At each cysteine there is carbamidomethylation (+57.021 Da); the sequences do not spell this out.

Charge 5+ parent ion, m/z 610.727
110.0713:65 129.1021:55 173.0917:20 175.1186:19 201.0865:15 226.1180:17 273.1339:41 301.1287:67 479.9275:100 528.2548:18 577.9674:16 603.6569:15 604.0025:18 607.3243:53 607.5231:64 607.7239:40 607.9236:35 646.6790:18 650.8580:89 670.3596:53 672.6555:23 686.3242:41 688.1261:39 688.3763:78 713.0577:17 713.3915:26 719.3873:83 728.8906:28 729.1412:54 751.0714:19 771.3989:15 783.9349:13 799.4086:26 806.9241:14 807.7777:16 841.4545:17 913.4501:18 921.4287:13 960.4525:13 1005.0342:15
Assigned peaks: 479.93: y11+++ | 650.86: y10++ | 719.39: y11++ | 301.13: b2 | 110.07: imm(H) | 607.52: precursor-NH3^5 13C | 607.32: precursor-NH3^5 | 670.36: y17+++ | 273.13: a2 | 686.32: b7 | 607.72: precursor-NH3^5 13C2 | 607.92: precursor-NH3^5 13C3 | 713.39: y18+++ 13C | 799.41: b8 | 173.09: int TA | 751.07: y19+++ | 175.12: y1 | 913.45: b9 | 646.68: y16+++ | 528.25: b5 | 713.06: y18+++ | 841.45: y22+++ | 807.78: y21+++ | 201.09: int AE | 1005.03: y17++ | 806.92: b16++
Suggested sequence: HYGGLTGLNKAETAAKHGEEQVKIWRR (0.90)
Mods: none | Chemical formula: C134H213N43O39 | Intensity explained: 71% | Bond coverage: 11 of 26 | Protein match: Phosphoglycerate mutase 2 (PGAM2, P15259) | Taxon: Homo sapiens | Residues the ladder does not order: H1-Y2, G3-L5, E12-K16, G18-R26

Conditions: Source organism: Homo sapiens. The protease used was trypsin. Precursor fragmentation: HCD.